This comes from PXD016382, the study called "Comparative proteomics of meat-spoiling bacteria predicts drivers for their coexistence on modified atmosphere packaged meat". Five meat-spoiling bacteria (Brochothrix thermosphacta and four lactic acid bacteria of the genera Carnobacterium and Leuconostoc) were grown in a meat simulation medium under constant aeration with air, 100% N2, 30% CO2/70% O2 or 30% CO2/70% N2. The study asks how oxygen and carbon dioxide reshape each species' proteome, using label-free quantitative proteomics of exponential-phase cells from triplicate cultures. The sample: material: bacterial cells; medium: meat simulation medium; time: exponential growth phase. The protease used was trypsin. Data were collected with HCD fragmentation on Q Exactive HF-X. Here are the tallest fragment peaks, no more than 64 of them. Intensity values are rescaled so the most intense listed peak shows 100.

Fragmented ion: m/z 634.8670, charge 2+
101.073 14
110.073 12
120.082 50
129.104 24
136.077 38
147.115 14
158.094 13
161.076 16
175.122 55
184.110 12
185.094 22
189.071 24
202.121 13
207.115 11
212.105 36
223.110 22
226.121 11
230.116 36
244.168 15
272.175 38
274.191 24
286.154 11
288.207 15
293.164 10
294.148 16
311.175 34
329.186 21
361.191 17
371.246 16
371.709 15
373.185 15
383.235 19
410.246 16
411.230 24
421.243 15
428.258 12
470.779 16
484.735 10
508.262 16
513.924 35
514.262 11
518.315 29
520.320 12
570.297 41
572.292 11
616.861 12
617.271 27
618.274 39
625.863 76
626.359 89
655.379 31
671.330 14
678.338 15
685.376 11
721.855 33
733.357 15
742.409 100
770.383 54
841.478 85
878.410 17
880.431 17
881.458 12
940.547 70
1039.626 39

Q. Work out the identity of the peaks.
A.
ion	m/z
y1	175.122
y2	272.175
y3	371.246
y4	518.315
y5	655.379
y6	742.409
y6++	371.709
y7	841.478
y7++	421.243
y8	940.547
y8++	470.779
y9	1039.626
b2	230.116
b3	329.186
b4	428.258
y1-NH3	158.094
b2-H2O	212.105
b3-H2O	311.175
b4-H2O	410.246
b4-NH3	411.230
b8-NH3	881.458
a1	101.073
a2	202.121
prec-H2O++	625.863
prec-NH3++	626.359
imm H	110.073
imm F	120.082

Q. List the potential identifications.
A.
1. QTVVVSHFVPR (99%)

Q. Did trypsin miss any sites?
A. Zero missed sites.